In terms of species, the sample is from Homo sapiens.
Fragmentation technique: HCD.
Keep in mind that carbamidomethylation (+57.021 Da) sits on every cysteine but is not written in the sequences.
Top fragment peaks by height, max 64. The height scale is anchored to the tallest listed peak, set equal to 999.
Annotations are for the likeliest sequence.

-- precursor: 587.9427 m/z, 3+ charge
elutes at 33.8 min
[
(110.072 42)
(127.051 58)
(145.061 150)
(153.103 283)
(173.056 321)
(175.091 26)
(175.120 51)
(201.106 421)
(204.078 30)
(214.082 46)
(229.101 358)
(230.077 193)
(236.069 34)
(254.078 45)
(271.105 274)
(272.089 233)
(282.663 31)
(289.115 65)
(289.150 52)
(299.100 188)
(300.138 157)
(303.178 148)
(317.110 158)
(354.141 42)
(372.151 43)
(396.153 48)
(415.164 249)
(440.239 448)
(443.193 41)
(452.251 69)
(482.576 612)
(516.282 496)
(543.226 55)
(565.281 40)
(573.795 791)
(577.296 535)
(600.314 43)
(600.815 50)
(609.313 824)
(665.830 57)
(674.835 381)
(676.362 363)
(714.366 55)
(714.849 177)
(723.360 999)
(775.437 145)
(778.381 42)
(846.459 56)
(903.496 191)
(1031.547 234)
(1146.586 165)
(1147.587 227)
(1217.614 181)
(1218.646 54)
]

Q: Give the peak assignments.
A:
ion	m/z
Imm-H	110.072
a2+	145.061
b2+	173.056
y1+	175.120
internal PM-CO	201.106
internal PM	229.101
b3+	230.077
a4+	289.115
y4++	289.150
b4-H2O+	299.100
internal PMA	300.138
y2+	303.178
b4+	317.110
b5-H2O+	396.153
internal PMAN(+0.98)	415.164
y3+	440.239
y8++	452.251
y10++	516.282
internal PMAN(+0.98)GA	543.226
y11-NH3++	565.281
y11++	573.795
y4+	577.296
y12++	609.313
y13++	674.835
y5+	676.362
y14-NH3++	714.849
y14++	723.360
y6+	775.437
y7+	846.459
y8+	903.496
y10+	1031.547
y11+	1146.586
y11+ isotope	1147.587
y12+	1217.614

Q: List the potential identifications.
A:
* GDGSPMAN(+0.98)GAGAVVHHQR: 99%

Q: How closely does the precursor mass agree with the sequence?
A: Calculation gives m/z 587.9410, hence an error of +2.8 ppm.

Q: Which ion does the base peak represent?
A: m/z 723.360 is labelled y14++, which refers to the last 14 residues (PMANGAGAVVHHQR), charge 2+.